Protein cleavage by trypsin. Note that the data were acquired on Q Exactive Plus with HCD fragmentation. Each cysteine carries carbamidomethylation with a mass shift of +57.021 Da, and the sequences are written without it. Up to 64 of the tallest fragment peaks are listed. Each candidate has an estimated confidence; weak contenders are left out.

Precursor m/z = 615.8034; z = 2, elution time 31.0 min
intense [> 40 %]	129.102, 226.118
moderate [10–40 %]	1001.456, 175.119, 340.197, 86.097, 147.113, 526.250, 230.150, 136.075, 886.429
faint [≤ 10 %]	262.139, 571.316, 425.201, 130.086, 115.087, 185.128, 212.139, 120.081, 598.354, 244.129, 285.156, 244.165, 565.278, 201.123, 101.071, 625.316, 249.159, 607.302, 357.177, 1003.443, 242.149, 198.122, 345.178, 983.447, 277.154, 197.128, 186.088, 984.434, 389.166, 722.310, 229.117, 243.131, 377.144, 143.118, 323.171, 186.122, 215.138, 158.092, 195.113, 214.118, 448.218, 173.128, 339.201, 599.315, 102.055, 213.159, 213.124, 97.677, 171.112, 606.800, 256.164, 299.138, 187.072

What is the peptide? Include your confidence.
TKDGGFVTYDK - 99%

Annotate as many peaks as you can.
  129.10 y1-H2O
  1001.46 y9
  147.11 y1
  526.25 y4
  230.15 b2
  136.08 imm Y
  886.43 y8
  262.14 y2
  425.20 y3
  130.09 y1-NH3
  212.14 b2-H2O
  120.08 imm F
  244.13 y2-H2O
  565.28 y10^2
  625.32 y5
  345.18 b3
  983.45 y9-H2O
  984.43 y9-NH3
  377.14 int DGGF
  213.12 b2-NH3
  606.80 prec-H2O^2